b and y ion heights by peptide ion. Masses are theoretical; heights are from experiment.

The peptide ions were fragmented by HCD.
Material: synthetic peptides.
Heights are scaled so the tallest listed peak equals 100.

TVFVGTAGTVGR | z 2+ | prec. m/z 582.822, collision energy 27
175.119 / 1% <y1>
201.123 / 41% <b2>
232.140 / 2% <y2>
331.209 / 1% <y3>
348.192 / 39% <b3>
409.230 / 1% <y9++>
432.257 / 2% <y4>
447.260 / 5% <b4>
482.764 / 13% <y10++>
489.278 / 19% <y5>
504.282 / 1% <b5>
560.315 / 15% <y6>
661.363 / 15% <y7>
718.384 / 100% <y8>
817.453 / 35% <y9>
964.521 / 50% <y10>

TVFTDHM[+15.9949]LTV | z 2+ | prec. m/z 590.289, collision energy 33
110.071 / 6% <immonium H>
118.086 / 18% <y1>
201.123 / 100% <b2>
219.134 / 32% <y2>
348.192 / 4% <b3>
424.684 / 2% <b7++>
479.253 / 3% <y4>
481.226 / 8% <b8++>
616.312 / 13% <y5>
701.325 / 9% <b6>
731.339 / 5% <y6>
832.387 / 14% <y7>
848.361 / 18% <b7>
961.445 / 22% <b8>
979.455 / 57% <y8>

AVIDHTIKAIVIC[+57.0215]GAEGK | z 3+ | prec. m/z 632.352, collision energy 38
147.113 / 41% <y1>
171.113 / 49% <b2>
204.134 / 73% <y2>
284.197 / 7% <b3>
333.177 / 24% <y3>
404.214 / 9% <y4>
439.758 / 5% <b8++>
461.235 / 42% <y5>
475.277 / 18% <b9++>
536.283 / 10% <b5>
621.266 / 100% <y6>
637.330 / 33% <b6>
734.350 / 66% <y7>
750.414 / 26% <b7>
833.419 / 51% <y8>
878.509 / 20% <b8>
946.503 / 17% <y9>
949.547 / 7% <b9>
1017.540 / 7% <y10>